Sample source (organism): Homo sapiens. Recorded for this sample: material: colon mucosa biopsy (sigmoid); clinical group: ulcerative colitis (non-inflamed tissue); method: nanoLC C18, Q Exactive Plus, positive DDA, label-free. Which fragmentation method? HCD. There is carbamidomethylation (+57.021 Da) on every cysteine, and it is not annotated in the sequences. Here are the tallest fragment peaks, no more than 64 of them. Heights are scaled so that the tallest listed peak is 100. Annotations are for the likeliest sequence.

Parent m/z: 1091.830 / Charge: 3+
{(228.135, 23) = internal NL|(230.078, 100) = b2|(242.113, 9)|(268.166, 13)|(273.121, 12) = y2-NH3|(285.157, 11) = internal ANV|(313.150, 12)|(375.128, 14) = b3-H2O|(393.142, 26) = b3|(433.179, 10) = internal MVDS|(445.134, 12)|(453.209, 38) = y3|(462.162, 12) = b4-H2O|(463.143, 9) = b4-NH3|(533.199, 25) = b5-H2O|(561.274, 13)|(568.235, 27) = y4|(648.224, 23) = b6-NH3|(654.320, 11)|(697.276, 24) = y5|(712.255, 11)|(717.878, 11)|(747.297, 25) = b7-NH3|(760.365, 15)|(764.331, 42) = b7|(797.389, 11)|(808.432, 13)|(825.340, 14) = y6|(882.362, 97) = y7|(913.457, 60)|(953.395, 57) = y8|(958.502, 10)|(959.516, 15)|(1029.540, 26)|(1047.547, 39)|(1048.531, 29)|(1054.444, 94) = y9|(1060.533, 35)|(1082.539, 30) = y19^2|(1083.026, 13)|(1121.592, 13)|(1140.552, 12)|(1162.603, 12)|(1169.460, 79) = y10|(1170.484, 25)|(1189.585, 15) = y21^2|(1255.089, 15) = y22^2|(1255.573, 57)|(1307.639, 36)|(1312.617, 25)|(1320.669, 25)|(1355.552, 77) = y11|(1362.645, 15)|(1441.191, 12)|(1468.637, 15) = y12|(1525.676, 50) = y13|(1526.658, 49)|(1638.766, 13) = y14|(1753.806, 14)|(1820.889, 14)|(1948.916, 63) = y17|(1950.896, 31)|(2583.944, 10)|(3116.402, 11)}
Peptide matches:
* DNYSANVMVDSKPVNLGLWDTAGQEDYDR picked at isotope +1 55%
* DNYSANVMVDSKPVN[Deamidated]LGLWDTAGQEDYDR 20%
* DNYSAN[Deamidated]VMVDSKPVNLGLWDTAGQEDYDR 10%
Protein's organism: Homo sapiens
Measured neutral mass: 3272.468 Da (M+1 peak)